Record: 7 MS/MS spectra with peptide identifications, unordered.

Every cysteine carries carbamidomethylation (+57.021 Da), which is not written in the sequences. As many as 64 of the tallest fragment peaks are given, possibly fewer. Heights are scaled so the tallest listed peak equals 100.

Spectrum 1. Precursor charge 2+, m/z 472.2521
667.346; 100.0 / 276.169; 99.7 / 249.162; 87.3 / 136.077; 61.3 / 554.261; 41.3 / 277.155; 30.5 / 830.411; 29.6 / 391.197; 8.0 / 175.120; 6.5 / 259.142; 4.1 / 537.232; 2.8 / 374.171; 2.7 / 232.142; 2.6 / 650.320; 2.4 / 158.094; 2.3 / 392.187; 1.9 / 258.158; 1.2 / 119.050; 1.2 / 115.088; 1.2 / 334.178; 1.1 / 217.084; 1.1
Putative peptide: LYIYDTR (confident)
Neutral mass: 942.490 Da
Order not fixed by the main ion series: none
Assignments: 136.077 (imm. Y), 158.094 (y1-17), 175.120 (y1), 217.084 (int. DT), 249.162 (a2), 258.158 (y2-18), 276.169 (y2), 277.155 (b2), 334.178 (y5^2), 374.171 (y3-17), 391.197 (y3), 392.187 (int. IYD), 537.232 (y4-17), 554.261 (y4), 650.320 (b5-18), 667.346 (y5), 830.411 (y6)

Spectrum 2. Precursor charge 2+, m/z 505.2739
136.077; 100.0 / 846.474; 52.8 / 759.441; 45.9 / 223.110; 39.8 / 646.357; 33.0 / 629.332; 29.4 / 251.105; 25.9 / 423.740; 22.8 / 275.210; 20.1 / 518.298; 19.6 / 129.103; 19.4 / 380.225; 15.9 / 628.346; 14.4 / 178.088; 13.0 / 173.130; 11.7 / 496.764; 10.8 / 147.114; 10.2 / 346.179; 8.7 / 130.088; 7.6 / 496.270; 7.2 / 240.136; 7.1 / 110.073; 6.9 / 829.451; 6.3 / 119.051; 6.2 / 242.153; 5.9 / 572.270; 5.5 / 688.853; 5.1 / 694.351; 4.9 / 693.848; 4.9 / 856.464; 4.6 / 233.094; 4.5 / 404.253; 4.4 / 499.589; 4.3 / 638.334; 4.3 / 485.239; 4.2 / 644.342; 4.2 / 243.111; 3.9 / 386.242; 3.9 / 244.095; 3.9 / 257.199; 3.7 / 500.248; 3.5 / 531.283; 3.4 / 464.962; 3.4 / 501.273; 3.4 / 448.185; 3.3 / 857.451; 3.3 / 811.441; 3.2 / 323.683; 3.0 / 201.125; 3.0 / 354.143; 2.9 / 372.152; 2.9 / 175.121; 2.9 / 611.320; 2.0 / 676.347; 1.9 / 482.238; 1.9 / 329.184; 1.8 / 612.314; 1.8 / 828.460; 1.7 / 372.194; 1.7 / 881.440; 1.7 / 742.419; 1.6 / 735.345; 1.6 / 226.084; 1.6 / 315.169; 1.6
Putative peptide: YSIQNEKK (confident)
Neutral mass: 1008.533 Da
Order not fixed by the main ion series: none
Assignments: 129.103 (y1-18), 130.088 (y1-17), 136.077 (imm. Y), 147.114 (y1), 173.130 (int. SI-28), 201.125 (int. SI), 223.110 (a2), 226.084 (int. NE-18), 233.094 (b2-18), 242.153 (int. IQ), 243.111 (int. QN), 244.095 (int. NE), 251.105 (b2), 257.199 (y2-18), 275.210 (y2), 315.169 (y5-17^2), 323.683 (y5^2), 329.184 (int. SIQ), 346.179 (b3-18), 354.143 (int. QNE-18), 372.152 (int. QNE), 372.194 (int. NEK), 380.225 (y6^2), 386.242 (y3-18), 404.253 (y3), 423.740 (y7^2), 485.239 (int. IQNE), 496.270 (precursor-18^2), 496.764 (precursor-17^2), 500.248 (int. QNEK), 501.273 (y4-17), 518.298 (y4), 628.346 (y5-18), 629.332 (y5-17), 646.357 (y5), 742.419 (y6-17), 759.441 (y6), 828.460 (y7-18), 829.451 (y7-17), 846.474 (y7)

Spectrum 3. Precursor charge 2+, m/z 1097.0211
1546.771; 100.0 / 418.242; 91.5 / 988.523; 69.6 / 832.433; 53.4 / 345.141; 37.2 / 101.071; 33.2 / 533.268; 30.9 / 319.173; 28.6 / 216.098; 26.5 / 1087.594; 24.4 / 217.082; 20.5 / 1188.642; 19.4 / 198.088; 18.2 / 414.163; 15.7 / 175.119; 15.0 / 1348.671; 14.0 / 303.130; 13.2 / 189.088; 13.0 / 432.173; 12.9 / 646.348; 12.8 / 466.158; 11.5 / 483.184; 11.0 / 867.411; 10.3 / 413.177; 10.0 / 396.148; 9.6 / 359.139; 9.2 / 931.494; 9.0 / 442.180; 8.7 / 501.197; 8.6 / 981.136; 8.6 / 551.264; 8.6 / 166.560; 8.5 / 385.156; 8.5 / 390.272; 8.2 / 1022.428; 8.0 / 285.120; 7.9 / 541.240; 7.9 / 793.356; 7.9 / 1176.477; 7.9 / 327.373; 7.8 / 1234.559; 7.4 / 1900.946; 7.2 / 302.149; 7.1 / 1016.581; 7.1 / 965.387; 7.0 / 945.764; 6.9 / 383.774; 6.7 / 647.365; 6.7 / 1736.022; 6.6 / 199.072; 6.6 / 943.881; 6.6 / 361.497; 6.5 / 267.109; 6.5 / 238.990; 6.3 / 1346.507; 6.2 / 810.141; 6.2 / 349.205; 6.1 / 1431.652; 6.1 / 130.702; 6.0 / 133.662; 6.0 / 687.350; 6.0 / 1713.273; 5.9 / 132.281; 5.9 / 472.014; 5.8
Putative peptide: SEQSSQPTCTVGVWIDVGSR (confident)
Neutral mass: 2192.028 Da
Order not fixed by the main ion series: S1-E2, S5-Q6, P7-T8, G18-S19
Assignments: 101.071 (imm. Q), 175.119 (y1), 189.088 (a2), 198.088 (int. QS-18), 199.072 (b2-18), 216.098 (int. QS), 217.082 (b2), 285.120 (int. QSS-18), 302.149 (y3-17), 303.130 (int. QSS), 319.173 (y3), 345.141 (b3), 359.139 (int. PTC), 414.163 (b4-18), 418.242 (y4), 432.173 (b4), 501.197 (b5-18), 533.268 (y5), 646.348 (y6), 832.433 (y7), 931.494 (y8), 988.523 (y9), 1087.594 (y10), 1188.642 (y11), 1348.671 (y12), 1546.771 (y14)

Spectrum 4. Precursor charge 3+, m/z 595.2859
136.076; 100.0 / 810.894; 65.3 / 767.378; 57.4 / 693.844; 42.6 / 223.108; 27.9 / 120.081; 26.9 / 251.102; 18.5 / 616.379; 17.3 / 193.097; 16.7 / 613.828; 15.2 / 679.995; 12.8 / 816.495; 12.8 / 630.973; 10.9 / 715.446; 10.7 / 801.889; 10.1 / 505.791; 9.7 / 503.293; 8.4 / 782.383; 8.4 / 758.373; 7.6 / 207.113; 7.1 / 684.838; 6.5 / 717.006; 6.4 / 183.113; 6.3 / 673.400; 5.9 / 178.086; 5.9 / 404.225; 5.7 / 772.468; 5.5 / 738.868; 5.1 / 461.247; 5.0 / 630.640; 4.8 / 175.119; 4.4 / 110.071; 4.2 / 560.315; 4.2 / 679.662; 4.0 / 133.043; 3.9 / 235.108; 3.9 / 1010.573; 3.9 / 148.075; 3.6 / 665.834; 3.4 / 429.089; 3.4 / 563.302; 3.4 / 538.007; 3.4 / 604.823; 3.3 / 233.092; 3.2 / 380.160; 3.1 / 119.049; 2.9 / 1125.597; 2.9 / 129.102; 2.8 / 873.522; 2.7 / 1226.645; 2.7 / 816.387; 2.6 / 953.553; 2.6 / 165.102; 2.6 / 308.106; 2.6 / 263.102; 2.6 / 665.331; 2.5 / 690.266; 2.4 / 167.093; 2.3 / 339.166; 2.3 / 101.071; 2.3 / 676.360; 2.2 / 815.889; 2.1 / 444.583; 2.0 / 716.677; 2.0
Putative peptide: YSFCTDHTVLVQTRG (confident)
Neutral mass: 1782.836 Da
Order not fixed by the main ion series: Q12-G15
Assignments: 101.071 (imm. Q), 110.071 (imm. H), 120.081 (imm. F), 133.043 (imm. C(cam)), 136.076 (imm. Y), 207.113 (int. SF-28), 223.108 (a2), 233.092 (b2-18), 235.108 (int. SF), 251.102 (b2), 308.106 (int. FC), 380.160 (b3-18), 461.247 (y4), 505.791 (y9^2), 560.315 (y5), 563.302 (y10^2), 604.823 (y11-18^2), 613.828 (y11^2), 673.400 (y6), 684.838 (y12-18^2), 693.844 (y12^2), 758.373 (y13-18^2), 767.378 (y13^2), 772.468 (y7), 801.889 (y14-18^2), 810.894 (y14^2), 873.522 (y8), 1010.573 (y9), 1125.597 (y10), 1226.645 (y11)

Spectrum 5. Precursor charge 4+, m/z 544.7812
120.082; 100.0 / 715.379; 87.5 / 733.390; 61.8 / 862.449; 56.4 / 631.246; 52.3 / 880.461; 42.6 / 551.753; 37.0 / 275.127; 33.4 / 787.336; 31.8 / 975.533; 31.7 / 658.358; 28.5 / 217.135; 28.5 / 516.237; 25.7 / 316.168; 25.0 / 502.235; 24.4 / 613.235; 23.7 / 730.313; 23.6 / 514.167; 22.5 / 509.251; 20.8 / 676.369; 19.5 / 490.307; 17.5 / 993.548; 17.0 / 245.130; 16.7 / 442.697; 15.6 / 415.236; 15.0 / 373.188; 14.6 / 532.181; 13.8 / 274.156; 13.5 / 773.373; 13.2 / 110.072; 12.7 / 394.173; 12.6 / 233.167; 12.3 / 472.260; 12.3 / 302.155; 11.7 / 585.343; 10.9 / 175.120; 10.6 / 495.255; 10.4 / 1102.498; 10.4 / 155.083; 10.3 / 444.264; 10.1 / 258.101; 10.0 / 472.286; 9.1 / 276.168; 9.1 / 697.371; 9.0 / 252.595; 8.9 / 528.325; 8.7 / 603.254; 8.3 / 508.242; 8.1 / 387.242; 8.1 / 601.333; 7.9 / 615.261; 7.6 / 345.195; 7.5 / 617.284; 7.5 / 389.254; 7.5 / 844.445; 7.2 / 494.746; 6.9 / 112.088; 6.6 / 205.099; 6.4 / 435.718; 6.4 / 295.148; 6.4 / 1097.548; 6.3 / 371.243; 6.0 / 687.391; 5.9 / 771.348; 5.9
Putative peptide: [Acetyl]-HSCSVVGPFAVLFGGETLTR (confident)
Neutral mass: 2175.096 Da
Order not fixed by the main ion series: H1-V11, G15-E16
Assignments: 110.072 (imm. H), 112.088 (imm. R-17), 120.082 (imm. F), 155.083 (int. GP), 175.120 (y1), 205.099 (int. FG), 217.135 (int. PF-28), 245.130 (int. PF), 276.168 (y2), 316.168 (int. PFA), 371.243 (y3-18), 373.188 (int. GPFA), 389.254 (y3), 415.236 (int. PFAV), 472.286 (y4-18), 490.307 (y4), 528.325 (int. PFAVL), 601.333 (y5-18), 658.358 (y6-18), 676.369 (y6), 715.379 (y7-18), 733.390 (y7), 862.449 (y8-18), 880.461 (y8), 975.533 (y9-18), 993.548 (y9)

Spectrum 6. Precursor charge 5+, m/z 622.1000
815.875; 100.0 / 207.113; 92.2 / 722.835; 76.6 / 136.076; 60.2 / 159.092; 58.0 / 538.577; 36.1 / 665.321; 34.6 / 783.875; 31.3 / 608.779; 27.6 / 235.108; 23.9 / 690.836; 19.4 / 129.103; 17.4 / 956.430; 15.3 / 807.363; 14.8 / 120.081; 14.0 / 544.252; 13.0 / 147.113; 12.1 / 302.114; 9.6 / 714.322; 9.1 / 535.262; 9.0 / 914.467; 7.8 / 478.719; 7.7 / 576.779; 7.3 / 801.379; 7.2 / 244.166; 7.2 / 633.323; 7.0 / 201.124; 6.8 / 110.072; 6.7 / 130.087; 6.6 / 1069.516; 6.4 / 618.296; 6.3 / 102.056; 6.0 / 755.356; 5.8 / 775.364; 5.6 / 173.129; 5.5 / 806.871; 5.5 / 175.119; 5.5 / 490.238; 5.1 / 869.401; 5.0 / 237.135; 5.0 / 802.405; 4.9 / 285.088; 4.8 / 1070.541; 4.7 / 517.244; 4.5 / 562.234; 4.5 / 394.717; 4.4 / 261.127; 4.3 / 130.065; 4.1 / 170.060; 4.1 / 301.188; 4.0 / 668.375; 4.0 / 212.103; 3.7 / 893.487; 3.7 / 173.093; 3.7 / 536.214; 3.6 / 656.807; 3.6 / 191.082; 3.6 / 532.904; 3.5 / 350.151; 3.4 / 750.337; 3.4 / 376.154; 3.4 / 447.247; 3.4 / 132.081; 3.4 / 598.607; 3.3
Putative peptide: KEALQGVGDMGRAYWDIM[Oxidation]ISNHQNSNR (fairly confident)
Neutral mass: 3105.464 Da
Order not fixed by the main ion series: K1-A13, N24-N26
Assignments: 102.056 (imm. E), 110.072 (imm. H), 136.076 (imm. Y), 159.092 (imm. W), 173.129 (int. IS-28), 175.119 (y1), 201.124 (int. IS), 207.113 (int. AY-28), 235.108 (int. AY), 261.127 (int. IM[Oxidation]), 301.188 (a3), 302.114 (int. WD), 350.151 (int. YW), 376.154 (int. DIM[Oxidation]), 478.719 (y8^2), 490.238 (y4), 535.262 (y9^2), 536.214 (int. AYWD), 544.252 (y13^3), 562.234 (int. WDIM[Oxidation]), 576.779 (y10-64^2), 598.607 (y14^3), 608.779 (y10^2), 618.296 (y5), 633.323 (y11-64^2), 656.807 (y11-17^2), 665.321 (y11^2), 690.836 (y12-64^2), 714.322 (y12-17^2), 722.835 (y12^2), 755.356 (y6), 783.875 (y13-64^2), 806.871 (y13-18^2), 807.363 (y13-17^2), 815.875 (y13^2), 869.401 (y7), 956.430 (y8), 1069.516 (y9)

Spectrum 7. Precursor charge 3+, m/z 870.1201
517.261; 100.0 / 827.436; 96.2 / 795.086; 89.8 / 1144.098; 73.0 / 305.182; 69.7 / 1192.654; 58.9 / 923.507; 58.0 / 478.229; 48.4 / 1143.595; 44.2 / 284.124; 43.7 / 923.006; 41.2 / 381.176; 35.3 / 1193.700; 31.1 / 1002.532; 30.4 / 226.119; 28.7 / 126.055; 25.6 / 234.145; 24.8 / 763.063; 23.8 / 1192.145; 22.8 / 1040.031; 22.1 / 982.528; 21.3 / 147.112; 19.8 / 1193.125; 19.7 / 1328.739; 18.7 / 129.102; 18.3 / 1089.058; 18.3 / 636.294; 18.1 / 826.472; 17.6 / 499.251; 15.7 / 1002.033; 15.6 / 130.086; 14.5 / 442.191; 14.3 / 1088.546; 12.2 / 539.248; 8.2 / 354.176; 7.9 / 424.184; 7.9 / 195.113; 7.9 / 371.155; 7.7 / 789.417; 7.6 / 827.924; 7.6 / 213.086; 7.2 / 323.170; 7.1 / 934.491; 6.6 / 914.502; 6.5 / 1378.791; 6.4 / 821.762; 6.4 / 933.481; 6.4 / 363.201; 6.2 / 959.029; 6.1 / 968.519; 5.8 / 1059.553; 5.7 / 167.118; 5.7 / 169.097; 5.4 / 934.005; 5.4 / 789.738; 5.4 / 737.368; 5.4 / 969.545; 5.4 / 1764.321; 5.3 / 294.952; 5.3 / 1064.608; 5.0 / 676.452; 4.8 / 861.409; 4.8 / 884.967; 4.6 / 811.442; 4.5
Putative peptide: GAPPPADSAPQQNGQPLRPLVPDASK (fairly confident)
Neutral mass: 2607.338 Da
Order not fixed by the main ion series: G1-A2, P5-A6, S8-A9, Q11-R18, P19-V21, P22-D23
Assignments: 129.102 (y1-18), 130.086 (y1-17), 147.112 (y1), 226.119 (b3), 234.145 (y2), 284.124 (int. PAD), 305.182 (y3), 323.170 (b4), 354.176 (int. PQQ), 363.201 (int. APPP), 371.155 (int. PADS), 381.176 (int. PPAD), 442.191 (int. PADSA), 478.229 (int. PPPAD), 499.251 (y5-18), 517.261 (y5), 539.248 (int. PPADSA), 676.452 (int. PLRPLV), 795.086 (y23^3), 826.472 (y8), 827.436 (y24^3), 861.409 (b10), 914.502 (y17-17^2), 923.006 (y17^2), 923.507 (y17^2 isotope), 1002.033 (y19^2), 1002.532 (y19^2 isotope), 1059.553 (y20^2), 1143.595 (y22^2), 1144.098 (y22^2 isotope)

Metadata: Sample source (organism): Homo sapiens. Frag. method: HCD.